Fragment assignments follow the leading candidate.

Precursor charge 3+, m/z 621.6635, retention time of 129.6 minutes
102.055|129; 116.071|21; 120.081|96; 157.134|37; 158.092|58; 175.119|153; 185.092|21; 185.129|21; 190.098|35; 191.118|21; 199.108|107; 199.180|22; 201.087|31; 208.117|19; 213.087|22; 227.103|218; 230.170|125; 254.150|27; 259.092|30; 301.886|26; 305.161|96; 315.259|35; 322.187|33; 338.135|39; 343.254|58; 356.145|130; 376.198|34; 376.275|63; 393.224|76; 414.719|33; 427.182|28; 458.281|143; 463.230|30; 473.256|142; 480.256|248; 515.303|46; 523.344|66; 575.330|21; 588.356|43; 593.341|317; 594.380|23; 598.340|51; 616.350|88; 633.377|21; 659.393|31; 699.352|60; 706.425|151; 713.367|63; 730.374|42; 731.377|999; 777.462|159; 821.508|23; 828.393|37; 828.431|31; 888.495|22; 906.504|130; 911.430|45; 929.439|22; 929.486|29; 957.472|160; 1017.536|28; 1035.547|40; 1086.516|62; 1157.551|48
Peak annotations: y1 +R 175.119 | y2 +F 322.187 | y3 +A 393.224 | y4 +S 480.256 | y5 +L 593.341 | y6 +I 706.425 | y7 +A 777.462 | y8 +E 906.504 | y9 +E 1035.547 | b1 +[TMT6plex]-L 343.254 | b2 +N[Deamidated] 458.281 | b3 +G 515.303 | b4 +T 616.350 | b5 +D 731.377 | b6 +P 828.431 | b7 +E 957.472 | b8 +E 1086.516 | b9 +A 1157.551 | y1-NH3 158.092 | y2-NH3 305.161 | y3-NH3 376.198 | y4-NH3 463.230 | y5-H2O 575.330 | y8-H2O 888.495 | y9-H2O 1017.536 | b4-H2O 598.340 | b5-H2O 713.367 | a1 315.259 | a4 588.356 | internal AI-CO 157.134 | internal DP-CO 185.092 | internal AI 185.129 | internal PE-CO 199.108 | internal EA 201.087 | internal DP 213.087 | internal PE 227.103 | internal EE 259.092 | internal PEE-H2O 338.135 | internal PEE 356.145 | internal PEEA 427.182 | imm E 102.055 | imm F 120.081 | tag ion 230.170
Possible peptides:
  [TMT6plex]-LN[Deamidated]GTDPEEAILSAFR, probability 0.99
Modifications: a TMT 6/10/11-plex tag on the N-terminus and deamidation on N2; Molecular formula: C79[13C]4H132N19[15N]O28; Mass error: +3.3 ppm; Intensity explained: 85%; Cleavages seen: 14 of 14; Organism: Mus musculus; Residues whose order the peaks leave open: none

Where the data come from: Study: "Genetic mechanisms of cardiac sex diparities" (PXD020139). The biological material was derived from Mus musculus. Sample conditions: material: heart; mixed conditions: sexes and strains or genotypes in one TMT set; fraction: 3. The enzyme used for digestion was trypsin. Instrument used: Q Exactive HF. Fragmentation used: HCD.